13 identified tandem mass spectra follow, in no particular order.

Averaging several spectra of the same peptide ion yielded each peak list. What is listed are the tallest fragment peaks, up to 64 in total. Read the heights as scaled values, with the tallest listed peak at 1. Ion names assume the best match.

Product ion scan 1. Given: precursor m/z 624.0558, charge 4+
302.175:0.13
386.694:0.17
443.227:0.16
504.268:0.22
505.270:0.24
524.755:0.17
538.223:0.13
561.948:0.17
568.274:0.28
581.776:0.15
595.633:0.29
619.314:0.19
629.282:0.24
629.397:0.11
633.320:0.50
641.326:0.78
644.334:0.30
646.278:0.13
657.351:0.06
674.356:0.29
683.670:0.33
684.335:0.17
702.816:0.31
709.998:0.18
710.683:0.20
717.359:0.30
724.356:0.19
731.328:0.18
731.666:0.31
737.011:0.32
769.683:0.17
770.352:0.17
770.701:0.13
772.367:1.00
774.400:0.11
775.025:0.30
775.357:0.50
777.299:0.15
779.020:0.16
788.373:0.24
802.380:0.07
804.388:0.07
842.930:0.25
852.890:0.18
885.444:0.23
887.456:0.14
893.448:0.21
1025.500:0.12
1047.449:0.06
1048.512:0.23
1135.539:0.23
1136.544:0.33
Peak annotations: {"504.27": "y4", "641.33": "y5 +H", "772.37": "y6 +M", "885.44": "y7 +I", "443.23": "y7(2+)", "1048.51": "y8 +Y", "524.76": "y8(2+)", "1135.54": "y9 +S", "568.27": "y9(2+)", "717.36": "y12(2+) +NAI", "561.95": "y14(3+) +HI", "595.63": "y15(3+) +T", "683.67": "y17(3+) +TY", "737.01": "y18(3+) +C(+57.02)", "775.03": "y19(3+) +N", "852.89": "b15-17(2+)", "775.36": "y19(3+)+i"}
Sequence: GINC(+57.02)TYTHINAISYIMHEVTR 99%
Calculated monoisotopic mass: 2492.1940 Da

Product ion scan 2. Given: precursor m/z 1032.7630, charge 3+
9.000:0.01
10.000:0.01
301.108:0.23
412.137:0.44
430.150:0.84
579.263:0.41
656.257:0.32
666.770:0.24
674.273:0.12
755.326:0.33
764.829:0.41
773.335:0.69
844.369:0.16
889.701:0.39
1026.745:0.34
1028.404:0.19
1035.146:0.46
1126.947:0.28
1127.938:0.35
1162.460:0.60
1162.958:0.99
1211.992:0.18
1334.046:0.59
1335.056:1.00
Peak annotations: {"666.77": "y9(2+)", "764.83": "y11(2+) +PV", "1126.95": "y17(2+)", "1162.46": "y18(2+) +A", "1211.99": "y19(2+) +V", "1334.05": "y21(2+) +PF", "430.15": "b4", "674.27": "b6 +PF", "773.34": "b7 +V", "844.37": "b8 +A", "412.14": "b4-18", "656.26": "b6-18", "755.33": "b7-18", "1026.75": "p-18(3+)", "301.11": "int(DGQ)", "1162.96": "y18(2+)+i"}
Sequence: EDGQPFVAC(+57.02)AEC(+57.02)GFPVC(+57.02)RPC(+57.02)YEYER 90%
Calculated monoisotopic mass: 3095.2670 Da

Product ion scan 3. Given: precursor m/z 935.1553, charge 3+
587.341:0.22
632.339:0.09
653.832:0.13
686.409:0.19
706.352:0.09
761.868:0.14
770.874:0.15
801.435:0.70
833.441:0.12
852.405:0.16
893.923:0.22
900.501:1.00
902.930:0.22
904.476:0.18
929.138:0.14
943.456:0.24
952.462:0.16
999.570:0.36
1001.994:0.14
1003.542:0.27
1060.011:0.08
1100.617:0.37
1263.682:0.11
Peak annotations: {"587.34": "y5", "686.41": "y6 +V", "801.44": "y7 +D", "900.50": "y8 +V", "999.57": "y9 +V", "1100.62": "y10 +T", "1263.68": "y11 +Y", "632.34": "y11(2+)", "833.44": "b8", "904.48": "b9 +A", "1003.54": "b10 +V", "706.35": "b14(2+)", "770.87": "b15(2+) +E", "852.41": "b16(2+) +Y", "902.93": "b17(2+) +T", "952.46": "b18(2+) +V", "1001.99": "b19(2+) +V", "653.83": "b13-18(2+)", "761.87": "b15-18(2+)", "893.92": "b17-18(2+)", "943.46": "b18-18(2+)", "929.14": "p-18(3+)"}
Sequence: GSPLHDLLAVSSFSEYTVVDVNQVVK 90%
Calculated monoisotopic mass: 2802.4440 Da

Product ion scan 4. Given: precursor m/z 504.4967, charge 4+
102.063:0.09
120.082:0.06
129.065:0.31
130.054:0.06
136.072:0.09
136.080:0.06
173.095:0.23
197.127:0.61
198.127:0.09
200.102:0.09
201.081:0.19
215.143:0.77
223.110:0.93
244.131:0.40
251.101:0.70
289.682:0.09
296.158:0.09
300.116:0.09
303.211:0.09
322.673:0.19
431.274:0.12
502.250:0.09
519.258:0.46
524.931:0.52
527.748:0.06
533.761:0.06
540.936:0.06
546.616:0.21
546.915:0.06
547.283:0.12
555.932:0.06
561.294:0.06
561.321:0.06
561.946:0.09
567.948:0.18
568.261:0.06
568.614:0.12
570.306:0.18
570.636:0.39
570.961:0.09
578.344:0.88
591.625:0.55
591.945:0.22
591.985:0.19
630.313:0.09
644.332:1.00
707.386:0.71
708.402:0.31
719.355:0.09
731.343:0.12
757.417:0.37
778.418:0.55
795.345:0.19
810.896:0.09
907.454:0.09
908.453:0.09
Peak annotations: {"303.21": "y2 +RK", "431.27": "y3 +Q", "578.34": "y4 +F", "289.68": "y4(2+)", "707.39": "y5 +E", "778.42": "y6 +A", "907.45": "y7 +E", "527.75": "y8(2+) +M(+15.99)", "524.93": "y12(3+)", "567.95": "y13(3+) +E", "591.63": "y14(3+) +A", "561.32": "y4-17", "519.26": "y8-17(2+)", "296.16": "b3-18", "215.14": "a2", "120.08": "immonium F", "708.40": "y5+i", "908.45": "y7+i"}
Sequence: EIAEYRAQM(+15.99)EAEFQRK 99%
Calculated monoisotopic mass: 2013.9578 Da

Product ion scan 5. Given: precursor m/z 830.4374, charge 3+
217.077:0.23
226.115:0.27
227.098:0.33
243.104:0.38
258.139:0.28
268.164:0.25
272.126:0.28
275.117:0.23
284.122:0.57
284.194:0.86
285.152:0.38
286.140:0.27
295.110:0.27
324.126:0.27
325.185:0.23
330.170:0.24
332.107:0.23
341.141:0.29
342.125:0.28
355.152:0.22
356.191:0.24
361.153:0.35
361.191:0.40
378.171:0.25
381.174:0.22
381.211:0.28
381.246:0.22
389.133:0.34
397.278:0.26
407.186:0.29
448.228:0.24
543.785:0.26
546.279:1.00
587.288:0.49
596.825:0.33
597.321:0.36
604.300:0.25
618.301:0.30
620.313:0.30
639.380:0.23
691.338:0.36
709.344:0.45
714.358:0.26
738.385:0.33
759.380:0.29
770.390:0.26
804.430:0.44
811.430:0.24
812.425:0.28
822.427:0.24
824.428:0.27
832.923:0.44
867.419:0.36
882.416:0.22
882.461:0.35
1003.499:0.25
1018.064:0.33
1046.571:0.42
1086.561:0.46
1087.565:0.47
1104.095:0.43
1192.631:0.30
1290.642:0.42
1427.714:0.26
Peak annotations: {"361.19": "y2 +WR", "448.23": "y3 +S", "1086.56": "y8", "543.79": "y8(2+)", "1290.64": "y10 +GF", "1427.71": "y11 +H", "714.36": "y11(2+)", "811.43": "y21(3+)", "284.12": "b3 +GPE", "824.43": "p-18(3+)", "1087.57": "y8+i"}
Sequence: GPEDGPAVLLLHGFPELWLSWR 90%
Calculated monoisotopic mass: 2488.2903 Da

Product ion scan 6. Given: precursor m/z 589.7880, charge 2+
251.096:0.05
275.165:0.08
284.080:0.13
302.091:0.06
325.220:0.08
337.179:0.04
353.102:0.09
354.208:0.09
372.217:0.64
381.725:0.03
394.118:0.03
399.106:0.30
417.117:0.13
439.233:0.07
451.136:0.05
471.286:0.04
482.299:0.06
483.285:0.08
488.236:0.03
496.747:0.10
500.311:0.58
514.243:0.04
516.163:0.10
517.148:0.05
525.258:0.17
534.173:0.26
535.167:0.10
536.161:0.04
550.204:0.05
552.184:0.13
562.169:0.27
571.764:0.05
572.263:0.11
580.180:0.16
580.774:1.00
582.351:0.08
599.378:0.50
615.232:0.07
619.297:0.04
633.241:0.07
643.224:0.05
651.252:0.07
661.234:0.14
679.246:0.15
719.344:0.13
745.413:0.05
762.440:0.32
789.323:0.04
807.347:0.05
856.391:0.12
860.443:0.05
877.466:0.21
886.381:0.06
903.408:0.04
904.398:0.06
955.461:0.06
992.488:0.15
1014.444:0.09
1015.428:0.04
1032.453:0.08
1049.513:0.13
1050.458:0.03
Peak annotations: {"275.17": "y2 +QK", "372.22": "y3 +P", "500.31": "y4 +K", "599.38": "y5 +V", "762.44": "y6 +Y", "381.73": "y6(2+)", "877.47": "y7 +D", "439.23": "y7(2+)", "992.49": "y8 +D", "496.75": "y8(2+)", "1049.51": "y9 +G", "525.26": "y9(2+)", "302.09": "b3 +EGD", "417.12": "b4 +D", "580.18": "b5 +Y", "679.25": "b6 +V", "807.35": "b7 +K", "904.40": "b8 +P", "1032.45": "b9 +Q", "354.21": "y3-18", "482.30": "y4-18", "483.29": "y4-17", "582.35": "y5-17", "745.41": "y6-17", "860.44": "y7-17", "488.24": "y8-17(2+)", "284.08": "b3-18", "399.11": "b4-18", "562.17": "b5-18", "661.23": "b6-18", "789.32": "b7-18", "886.38": "b8-18", "1014.44": "b9-18", "1015.43": "b9-17", "552.18": "a5", "651.25": "a6", "580.77": "p-18(2+)", "325.22": "int(VKP)", "394.12": "int(DDY)", "451.14": "int(GDDY)"}
Sequence: EGDDYVKPQK 99%
Calculated monoisotopic mass: 1177.5615 Da

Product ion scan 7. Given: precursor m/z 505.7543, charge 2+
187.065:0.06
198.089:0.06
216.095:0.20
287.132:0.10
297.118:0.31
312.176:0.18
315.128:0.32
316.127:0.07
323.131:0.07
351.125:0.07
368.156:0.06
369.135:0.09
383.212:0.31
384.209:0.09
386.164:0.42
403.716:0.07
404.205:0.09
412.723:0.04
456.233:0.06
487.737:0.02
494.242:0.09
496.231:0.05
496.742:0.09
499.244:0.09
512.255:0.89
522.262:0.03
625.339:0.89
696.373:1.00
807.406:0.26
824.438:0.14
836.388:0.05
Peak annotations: {"312.18": "y2 +HR", "383.21": "y3 +A", "512.26": "y4 +E", "625.34": "y5 +I", "696.37": "y6 +A", "824.44": "y7 +Q", "412.72": "y7(2+)", "456.23": "y8(2+) +S", "315.13": "b3 +(+42.01)-GSQ", "386.16": "b4 +A", "499.24": "b5 +I", "836.39": "b8 +EAH", "494.24": "y4-18", "807.41": "y7-17", "403.72": "y7-18(2+)", "404.21": "y7-17(2+)", "297.12": "b3-18", "368.16": "b4-18", "369.14": "b4-17", "287.13": "a3", "496.74": "p-18(2+)", "198.09": "int(SQ-18)", "216.10": "int(SQ)", "316.13": "b3+i", "384.21": "y3+i"}
Sequence: (+42.01)-GSQAIEAHR 99%
Calculated monoisotopic mass: 1009.4941 Da

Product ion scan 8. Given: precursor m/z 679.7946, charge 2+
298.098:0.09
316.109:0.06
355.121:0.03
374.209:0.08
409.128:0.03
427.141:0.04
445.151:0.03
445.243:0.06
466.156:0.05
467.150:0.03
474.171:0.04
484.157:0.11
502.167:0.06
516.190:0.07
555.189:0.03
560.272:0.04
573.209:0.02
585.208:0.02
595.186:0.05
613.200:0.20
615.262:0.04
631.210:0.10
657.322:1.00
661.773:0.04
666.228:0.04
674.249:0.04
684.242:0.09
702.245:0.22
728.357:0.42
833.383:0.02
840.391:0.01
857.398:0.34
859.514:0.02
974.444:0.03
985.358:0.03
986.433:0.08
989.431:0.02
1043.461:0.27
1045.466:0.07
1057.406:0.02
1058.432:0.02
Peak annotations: {"374.21": "y4", "445.24": "y5 +A", "560.27": "y6 +D", "657.32": "y7 +P", "728.36": "y8 +A", "857.40": "y9 +E", "986.43": "y10 +E", "1043.46": "y11 +G", "615.26": "y13(2+) +GE", "316.11": "b3 +EGE", "502.17": "b5 +GE", "631.21": "b6 +E", "702.25": "b7 +A", "985.36": "b10 +PDA", "298.10": "b3-18", "355.12": "b4-18", "484.16": "b5-18", "613.20": "b6-18", "684.24": "b7-18", "474.17": "a5", "674.25": "a7", "445.15": "int(EGEE)"}
Sequence: EGEGEEAPDAAAGR 99%
Calculated monoisotopic mass: 1357.5746 Da

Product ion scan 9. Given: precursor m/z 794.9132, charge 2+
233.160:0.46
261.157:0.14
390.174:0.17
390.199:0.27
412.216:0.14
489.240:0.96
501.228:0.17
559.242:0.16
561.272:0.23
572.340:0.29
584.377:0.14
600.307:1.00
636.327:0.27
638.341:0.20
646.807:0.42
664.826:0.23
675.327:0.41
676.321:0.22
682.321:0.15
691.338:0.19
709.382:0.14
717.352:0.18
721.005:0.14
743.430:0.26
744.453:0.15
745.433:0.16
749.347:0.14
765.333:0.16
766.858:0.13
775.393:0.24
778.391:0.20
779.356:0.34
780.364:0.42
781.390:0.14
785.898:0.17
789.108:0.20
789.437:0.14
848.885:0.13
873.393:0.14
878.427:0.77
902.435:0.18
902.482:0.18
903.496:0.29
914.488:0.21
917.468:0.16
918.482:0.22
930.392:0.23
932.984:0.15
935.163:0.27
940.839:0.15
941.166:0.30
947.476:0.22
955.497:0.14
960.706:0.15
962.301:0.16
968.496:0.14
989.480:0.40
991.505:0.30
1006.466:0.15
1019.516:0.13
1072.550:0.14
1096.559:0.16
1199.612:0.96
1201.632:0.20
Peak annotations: {"489.24": "y4", "675.33": "y5 +W", "902.44": "y7 +NL", "989.48": "y8 +S", "1199.61": "y10 +PL", "600.31": "y10(2+)", "664.83": "y11(2+) +E", "261.16": "b2 +FI", "390.20": "b3 +E", "914.49": "b8", "233.16": "a2", "785.90": "p-18(2+)", "412.22": "int(PLSN)", "676.32": "y5+i"}
Sequence: FIEPLSNLWPMNK 99%
Calculated monoisotopic mass: 1587.8119 Da

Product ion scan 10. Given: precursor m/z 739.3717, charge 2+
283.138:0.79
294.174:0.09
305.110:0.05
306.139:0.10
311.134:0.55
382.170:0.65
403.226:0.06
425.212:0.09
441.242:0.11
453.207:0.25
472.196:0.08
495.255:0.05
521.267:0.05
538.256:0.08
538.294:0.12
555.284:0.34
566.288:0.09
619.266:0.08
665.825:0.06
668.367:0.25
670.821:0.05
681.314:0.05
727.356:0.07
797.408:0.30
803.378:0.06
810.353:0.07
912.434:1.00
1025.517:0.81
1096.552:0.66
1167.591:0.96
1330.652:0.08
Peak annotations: {"294.17": "y2 +FK", "441.24": "y3 +F", "555.28": "y4 +N", "668.37": "y5 +I", "797.41": "y6 +E", "912.43": "y7 +D", "1025.52": "y8 +L", "1096.55": "y9 +A", "1167.59": "y10 +A", "1330.65": "y11 +Y", "665.83": "y11(2+)", "311.13": "b2 +FY", "382.17": "b3 +A", "453.21": "b4 +A", "566.29": "b5 +L", "681.31": "b6 +D", "810.35": "b7 +E", "538.26": "y4-17", "283.14": "a2", "425.21": "a4", "538.29": "a5", "306.14": "int(YAA)", "472.20": "int(DEIN)"}
Sequence: FYAALDEINFFK 99%
Calculated monoisotopic mass: 1476.7289 Da

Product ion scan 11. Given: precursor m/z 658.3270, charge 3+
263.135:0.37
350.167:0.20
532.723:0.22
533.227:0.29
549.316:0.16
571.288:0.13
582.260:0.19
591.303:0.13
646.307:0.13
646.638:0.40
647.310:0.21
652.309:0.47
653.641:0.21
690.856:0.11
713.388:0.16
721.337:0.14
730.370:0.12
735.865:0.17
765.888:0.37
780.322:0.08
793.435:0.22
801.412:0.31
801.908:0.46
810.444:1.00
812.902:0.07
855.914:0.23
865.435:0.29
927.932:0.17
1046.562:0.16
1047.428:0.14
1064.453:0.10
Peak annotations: {"263.14": "y2 +PF", "350.17": "y3 +S", "713.39": "y6 +LLH", "810.44": "y7 +P", "1046.56": "y9 +HV", "730.37": "y12(2+) +EHF", "765.89": "y13(2+) +A", "801.41": "y14(2+) +A", "865.44": "y15(2+) +Q", "780.32": "b7", "1064.45": "b9 +FH", "532.72": "b9(2+)", "582.26": "b10(2+) +V", "855.91": "b15(2+)", "1047.43": "b9-17", "652.31": "p-18(3+)", "533.23": "b9(2+)+i", "801.91": "y14(2+)+i"}
Sequence: ENQAAEHFHVPLLHSPF 99%
Calculated monoisotopic mass: 1971.9591 Da

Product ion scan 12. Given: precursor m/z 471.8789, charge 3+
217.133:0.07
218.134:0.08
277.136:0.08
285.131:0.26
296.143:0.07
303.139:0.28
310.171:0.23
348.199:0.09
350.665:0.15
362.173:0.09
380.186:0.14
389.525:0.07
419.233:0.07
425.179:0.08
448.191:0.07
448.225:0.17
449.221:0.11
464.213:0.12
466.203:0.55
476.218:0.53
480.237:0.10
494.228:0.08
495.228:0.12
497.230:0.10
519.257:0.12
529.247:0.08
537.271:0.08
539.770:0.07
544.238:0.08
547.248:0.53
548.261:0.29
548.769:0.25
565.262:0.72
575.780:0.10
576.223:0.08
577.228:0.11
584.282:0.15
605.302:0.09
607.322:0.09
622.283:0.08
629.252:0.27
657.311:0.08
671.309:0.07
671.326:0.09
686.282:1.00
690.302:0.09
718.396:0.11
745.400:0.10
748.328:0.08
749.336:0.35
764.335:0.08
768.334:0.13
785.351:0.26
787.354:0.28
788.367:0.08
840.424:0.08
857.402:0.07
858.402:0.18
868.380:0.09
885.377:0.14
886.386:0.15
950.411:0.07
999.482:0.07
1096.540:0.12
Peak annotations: {"303.14": "y2 +FH", "466.20": "y3 +Y", "629.25": "y4 +Y", "686.28": "y5 +G", "425.18": "y6(2+) +Y", "380.19": "b3 +ELH", "494.23": "b4 +N", "565.26": "b5 +A", "785.35": "b7 +YG", "285.13": "y2-18", "448.19": "y3-18", "362.17": "b3-18", "476.22": "b4-18", "547.25": "b5-18", "768.33": "b7-17", "537.27": "a5", "548.26": "b5-18+i"}
Sequence: ELHNAYGYYFH 99%
Calculated monoisotopic mass: 1412.6149 Da

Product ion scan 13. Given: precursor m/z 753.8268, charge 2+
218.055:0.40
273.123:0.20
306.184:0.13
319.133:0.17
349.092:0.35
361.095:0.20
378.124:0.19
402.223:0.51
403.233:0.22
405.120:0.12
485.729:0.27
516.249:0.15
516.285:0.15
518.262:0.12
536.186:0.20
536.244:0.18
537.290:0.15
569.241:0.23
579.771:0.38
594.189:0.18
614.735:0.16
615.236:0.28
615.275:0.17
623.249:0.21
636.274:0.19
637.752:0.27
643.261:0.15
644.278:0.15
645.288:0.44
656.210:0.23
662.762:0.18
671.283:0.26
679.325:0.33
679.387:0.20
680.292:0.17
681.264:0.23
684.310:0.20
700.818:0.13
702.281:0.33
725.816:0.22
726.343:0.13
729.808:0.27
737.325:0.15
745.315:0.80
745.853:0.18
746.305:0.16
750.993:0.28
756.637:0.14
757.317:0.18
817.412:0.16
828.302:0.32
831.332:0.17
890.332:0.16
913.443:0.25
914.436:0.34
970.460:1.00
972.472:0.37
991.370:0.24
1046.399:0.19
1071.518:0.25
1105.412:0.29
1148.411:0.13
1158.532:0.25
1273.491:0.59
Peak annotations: {"402.22": "y4", "516.29": "y5 +N", "679.33": "y6 +Y", "913.44": "y8 +PH", "970.46": "y9 +G", "485.73": "y9(2+)", "1071.52": "y10 +T", "536.24": "y10(2+)", "1158.53": "y11 +S", "579.77": "y11(2+)", "645.29": "y12(2+) +M", "218.06": "b2 +GC(+57.02)", "349.09": "b3 +M", "594.19": "b6 +STG", "828.30": "b8 +PH", "991.37": "b9 +Y", "1105.41": "b10 +N", "1273.49": "b12 +PA", "636.27": "y12-18(2+)", "745.32": "p-17(2+)", "403.23": "y4+i"}
Sequence: GC(+57.02)MSTGPHYNPASK 99%
Calculated monoisotopic mass: 1505.6391 Da

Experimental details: Taxonomy: Zea mays. Fragmentation | CID.